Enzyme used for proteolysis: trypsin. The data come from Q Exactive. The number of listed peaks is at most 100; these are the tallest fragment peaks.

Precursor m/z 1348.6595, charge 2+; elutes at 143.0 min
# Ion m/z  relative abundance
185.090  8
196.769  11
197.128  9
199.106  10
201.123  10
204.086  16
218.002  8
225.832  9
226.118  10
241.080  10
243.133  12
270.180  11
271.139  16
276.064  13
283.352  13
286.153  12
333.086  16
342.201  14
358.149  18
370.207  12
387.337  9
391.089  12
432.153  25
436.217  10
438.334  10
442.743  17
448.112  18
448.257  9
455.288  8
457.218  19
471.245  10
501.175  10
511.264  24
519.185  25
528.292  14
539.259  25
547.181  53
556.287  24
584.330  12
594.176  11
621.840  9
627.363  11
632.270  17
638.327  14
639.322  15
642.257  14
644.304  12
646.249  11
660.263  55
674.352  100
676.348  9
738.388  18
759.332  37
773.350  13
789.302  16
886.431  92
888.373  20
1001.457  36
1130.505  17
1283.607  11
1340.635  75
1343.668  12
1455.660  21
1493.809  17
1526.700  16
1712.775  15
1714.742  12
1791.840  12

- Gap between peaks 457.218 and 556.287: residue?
  The step is 99.069; valine (V) has residue mass 99.068 and matches it.

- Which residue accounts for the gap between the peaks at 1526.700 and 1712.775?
  With a residue mass of 186.079, tryptophan (W) matches the gap of 186.075.

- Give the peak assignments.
  m/z 674.352: y6
m/z 886.431: y8
m/z 1340.635: y12
m/z 1001.457: y9
m/z 539.259: b5-17
m/z 556.287: b5
m/z 1455.660: y13
m/z 457.218: b4
m/z 358.149: int(WGN)
m/z 738.388: b7-18
m/z 1130.505: y10
m/z 271.139: int(GNV)
m/z 1526.700: y14
m/z 1712.775: y15
m/z 528.292: a5
m/z 638.327: b6-17
m/z 370.207: int(GNVV)
m/z 286.153: b2
m/z 201.123: y2-17
m/z 448.257: y4

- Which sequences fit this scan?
  VWGNVVTVEWADPIEDPDPEVMAK
Est. probability: 0.90
Other contenders: -

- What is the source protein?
  Synaptotagmin binding cytoplasmic RNA interacting protein (syncrip, A0A8P4KNR6), residues 344 to 367 (shared; other genes: 5).